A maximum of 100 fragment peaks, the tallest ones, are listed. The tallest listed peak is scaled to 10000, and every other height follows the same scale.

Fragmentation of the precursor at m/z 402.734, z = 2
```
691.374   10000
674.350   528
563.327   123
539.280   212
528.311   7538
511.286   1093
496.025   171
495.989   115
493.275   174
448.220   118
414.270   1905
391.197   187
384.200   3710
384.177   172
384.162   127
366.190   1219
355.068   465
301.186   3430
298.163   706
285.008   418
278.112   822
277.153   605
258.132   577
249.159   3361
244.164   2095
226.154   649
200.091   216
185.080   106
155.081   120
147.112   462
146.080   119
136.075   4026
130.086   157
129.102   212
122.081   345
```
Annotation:
147.112 y1
244.164 y2
301.186 y3
414.270 y4
528.311 y5
691.374 y6
277.153 b2
391.197 b3
129.102 y1-H2O
130.086 y1-NH3
226.154 y2-H2O
511.286 y5-NH3
674.350 y6-NH3
249.159 a2
155.081 int. GP
278.112 int. YN
448.220 int. YNLG
136.075 imm Y
Peptide: LYNLGPK (firm, 99%)
Modifications: none
Monoisotopic mass: 803.4541 Da
Explained intensity: 81%
Protein: Uncharacterized protein (SS50377_17737, V6LPP6)
Organism: Spironucleus salmonicida
Measured neutral mass: 803.453 Da
Stretches of unproven order: none

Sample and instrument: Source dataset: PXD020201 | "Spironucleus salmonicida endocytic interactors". The sample was obtained from Spironucleus salmonicida. Conditions of this sample: extract: native anti-HA co-immunoprecipitation eluate. The proteins had been digested by trypsin. Run on Orbitrap Fusion Lumos.